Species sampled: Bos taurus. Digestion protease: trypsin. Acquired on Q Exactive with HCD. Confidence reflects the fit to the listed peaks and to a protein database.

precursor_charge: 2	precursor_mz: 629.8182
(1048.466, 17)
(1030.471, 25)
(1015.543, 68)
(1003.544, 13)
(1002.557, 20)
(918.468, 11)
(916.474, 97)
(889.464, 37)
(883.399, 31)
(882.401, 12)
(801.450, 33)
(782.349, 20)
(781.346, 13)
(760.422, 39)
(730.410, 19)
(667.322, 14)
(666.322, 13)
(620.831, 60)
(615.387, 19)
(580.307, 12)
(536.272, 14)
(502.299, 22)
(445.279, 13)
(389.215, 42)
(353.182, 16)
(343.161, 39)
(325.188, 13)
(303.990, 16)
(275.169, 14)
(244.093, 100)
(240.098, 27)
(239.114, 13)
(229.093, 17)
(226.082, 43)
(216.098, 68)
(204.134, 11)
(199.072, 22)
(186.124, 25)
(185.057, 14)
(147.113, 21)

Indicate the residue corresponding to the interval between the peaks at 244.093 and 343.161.
A residue mass of 99.068, that of valine (V), matches the observed gap of 99.068.

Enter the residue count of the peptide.
Number of residues: 12.

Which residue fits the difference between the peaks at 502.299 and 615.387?
The observed gap, 113.088, agrees with the residue mass of leucine or isoleucine (L/I), 113.084.

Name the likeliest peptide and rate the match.
NEVDADLINAGK
Confidence: 99%

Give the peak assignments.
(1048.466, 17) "?"
(1030.471, 25) "?"
(1015.543, 68) "y10"
(1003.544, 13) "?"
(1002.557, 20) "?"
(918.468, 11) "?"
(916.474, 97) "y9"
(889.464, 37) "?"
(883.399, 31) "?"
(882.401, 12) "?"
(801.450, 33) "y8"
(782.349, 20) "?"
(781.346, 13) "?"
(760.422, 39) "?"
(730.410, 19) "y7"
(667.322, 14) "?"
(666.322, 13) "?"
(620.831, 60) "?"
(615.387, 19) "y6"
(580.307, 12) "?"
(536.272, 14) "?"
(502.299, 22) "y5"
(445.279, 13) "?"
(389.215, 42) "y4"
(353.182, 16) "?"
(343.161, 39) "b3"
(325.188, 13) "?"
(303.990, 16) "?"
(275.169, 14) "y3"
(244.093, 100) "b2"
(240.098, 27) "?"
(239.114, 13) "?"
(229.093, 17) "?"
(226.082, 43) "b2-H2O"
(216.098, 68) "a2"
(204.134, 11) "y2"
(199.072, 22) "?"
(186.124, 25) "y2-H2O"
(185.057, 14) "?"
(147.113, 21) "y1"